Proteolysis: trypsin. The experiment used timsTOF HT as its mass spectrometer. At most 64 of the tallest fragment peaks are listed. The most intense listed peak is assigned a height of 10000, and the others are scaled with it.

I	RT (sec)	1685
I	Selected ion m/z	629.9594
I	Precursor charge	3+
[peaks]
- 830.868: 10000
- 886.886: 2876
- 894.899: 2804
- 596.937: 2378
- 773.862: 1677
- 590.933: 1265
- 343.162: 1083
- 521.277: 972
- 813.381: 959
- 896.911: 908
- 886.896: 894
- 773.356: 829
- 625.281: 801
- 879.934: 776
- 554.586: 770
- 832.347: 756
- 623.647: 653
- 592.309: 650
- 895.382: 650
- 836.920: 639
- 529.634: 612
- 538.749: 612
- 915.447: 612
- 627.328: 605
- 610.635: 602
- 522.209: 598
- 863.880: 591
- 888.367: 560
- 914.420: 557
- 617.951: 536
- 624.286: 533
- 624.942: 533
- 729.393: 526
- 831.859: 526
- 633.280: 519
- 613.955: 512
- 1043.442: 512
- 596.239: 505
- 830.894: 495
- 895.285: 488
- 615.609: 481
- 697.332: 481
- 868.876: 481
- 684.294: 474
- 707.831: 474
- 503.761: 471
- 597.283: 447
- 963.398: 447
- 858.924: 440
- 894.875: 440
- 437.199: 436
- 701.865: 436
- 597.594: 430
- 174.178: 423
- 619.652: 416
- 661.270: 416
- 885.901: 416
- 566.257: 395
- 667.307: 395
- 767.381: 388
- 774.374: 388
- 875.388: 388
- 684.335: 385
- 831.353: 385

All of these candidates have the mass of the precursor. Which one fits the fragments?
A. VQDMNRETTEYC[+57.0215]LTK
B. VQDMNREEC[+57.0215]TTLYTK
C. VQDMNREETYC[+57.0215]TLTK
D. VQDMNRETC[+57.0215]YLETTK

The answer is A. Per candidate, the matched b and y ions number 11 for A, 6 for B, 6 for C and 7 for D.

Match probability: 99%
Fragment annotation: 343.16 -> b3, 437.20 -> b7 2+, 521.28 -> y4, 596.94 -> y14 3+, 624.29 -> p-NH3 3+, 667.31 -> y5-NH3, 684.29 -> b11 2+, 684.34 -> y5, 707.83 -> y11 2+, 773.36 -> y12 2+, 813.38 -> y6, 830.87 -> y13 2+, 885.90 -> y14-H2O 2+, 894.90 -> y14 2+, 914.42 -> y7